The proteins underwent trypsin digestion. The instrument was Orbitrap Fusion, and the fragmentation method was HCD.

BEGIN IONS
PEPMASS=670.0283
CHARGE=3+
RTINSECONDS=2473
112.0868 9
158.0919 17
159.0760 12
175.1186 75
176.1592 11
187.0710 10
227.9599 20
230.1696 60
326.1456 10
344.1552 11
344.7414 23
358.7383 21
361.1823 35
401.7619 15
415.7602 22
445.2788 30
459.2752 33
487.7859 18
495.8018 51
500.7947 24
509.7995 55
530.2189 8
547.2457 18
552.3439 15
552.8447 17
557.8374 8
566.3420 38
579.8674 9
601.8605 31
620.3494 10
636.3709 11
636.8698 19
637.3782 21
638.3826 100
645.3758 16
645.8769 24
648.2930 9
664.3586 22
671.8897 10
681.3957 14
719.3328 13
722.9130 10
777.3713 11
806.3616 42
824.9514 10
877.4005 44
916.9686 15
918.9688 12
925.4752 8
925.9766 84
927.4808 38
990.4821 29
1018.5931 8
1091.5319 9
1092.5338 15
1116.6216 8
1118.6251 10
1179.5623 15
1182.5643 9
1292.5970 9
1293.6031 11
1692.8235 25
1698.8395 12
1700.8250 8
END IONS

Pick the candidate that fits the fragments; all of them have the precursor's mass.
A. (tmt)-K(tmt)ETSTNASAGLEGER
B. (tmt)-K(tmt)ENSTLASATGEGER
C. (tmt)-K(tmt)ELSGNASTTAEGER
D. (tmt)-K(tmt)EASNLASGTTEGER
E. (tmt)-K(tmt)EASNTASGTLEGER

B ((tmt)-K(tmt)ENSTLASATGEGER). b and y ions matched to peaks: 4 for A, 18 for B, 4 for C, 4 for D and 4 for E.

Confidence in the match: almost certain, 99%
Peaks accounted for:
| m/z | ion |
|---|---|
| 175.1186 | y_1 |
| 361.1823 | y_3 |
| 547.2457 | y_5 |
| 648.2930 | y_6 |
| 719.3328 | y_7 |
| 806.3616 | y_8 |
| 877.4005 | y_9 |
| 990.4821 | y_10 |
| 1091.5319 | y_11 |
| 1292.5970 | y_13 |
| 358.7383 | b_2++ |
| 415.7602 | b_3++ |
| 459.2752 | b_4++ |
| 1018.5931 | b_5 |
| 509.7995 | b_5++ |
| 566.3420 | b_6++ |
| 601.8605 | b_7++ |
| 645.3758 | b_8++ |
| 158.0919 | y_1-NH3 |
| 344.1552 | y_3-NH3 |
| 530.2189 | y_5-NH3 |
| 500.7947 | b_5-H2O++ |
| 636.3709 | b_8-H2O++ |
| 671.8897 | b_9-H2O++ |
| 664.3586 | p-NH3+++ |
| 159.0760 | internal AS |
| 187.0710 | internal GE |
| 112.0868 | R-NH3 immonium |
| 230.1696 | whole tag |
| 645.8769 | b_8++ iso1 |
| 1293.6031 | y_13 iso1 |